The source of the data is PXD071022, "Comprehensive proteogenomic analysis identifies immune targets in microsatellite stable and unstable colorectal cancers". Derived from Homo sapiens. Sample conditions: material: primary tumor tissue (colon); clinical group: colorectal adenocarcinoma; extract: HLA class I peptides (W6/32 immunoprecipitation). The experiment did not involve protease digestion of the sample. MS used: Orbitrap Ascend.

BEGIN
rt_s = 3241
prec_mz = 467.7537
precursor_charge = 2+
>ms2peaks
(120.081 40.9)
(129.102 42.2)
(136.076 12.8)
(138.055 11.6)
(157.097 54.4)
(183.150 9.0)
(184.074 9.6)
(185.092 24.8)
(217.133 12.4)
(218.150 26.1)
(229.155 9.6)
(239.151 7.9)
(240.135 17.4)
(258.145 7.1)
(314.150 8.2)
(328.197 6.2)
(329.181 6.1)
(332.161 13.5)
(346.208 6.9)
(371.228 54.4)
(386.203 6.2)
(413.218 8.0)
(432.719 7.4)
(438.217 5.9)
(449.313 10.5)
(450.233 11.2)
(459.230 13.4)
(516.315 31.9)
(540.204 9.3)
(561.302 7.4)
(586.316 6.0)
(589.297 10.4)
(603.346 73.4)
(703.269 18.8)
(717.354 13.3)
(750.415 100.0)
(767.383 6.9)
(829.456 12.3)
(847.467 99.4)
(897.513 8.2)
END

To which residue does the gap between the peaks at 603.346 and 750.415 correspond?
With a residue mass of 147.068, phenylalanine (F) matches the gap of 147.069.

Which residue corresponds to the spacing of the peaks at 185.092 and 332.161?
The match is phenylalanine (F): gap 147.069, residue mass 147.068.

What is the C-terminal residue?
Alanine [A].

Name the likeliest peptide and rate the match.
SPFSGLQKA, probability 0.99

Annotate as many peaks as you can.
y7	750.42
y8	847.47
y6	603.35
a2	157.10
imm. F	120.08
y5	516.32
y2	218.15
b2	185.09
internal-SGL-H2O	240.14
b3	332.16
b7	717.35
y8-H2O	829.46
b6	589.30
b3-H2O	314.15
a6	561.30
internal-SGL	258.15
y3	346.21
internal-SGLQ	386.20
y3-H2O	328.20
y3-NH3	329.18
y6-NH3	586.32

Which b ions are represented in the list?
b2, b3, b6 and b7.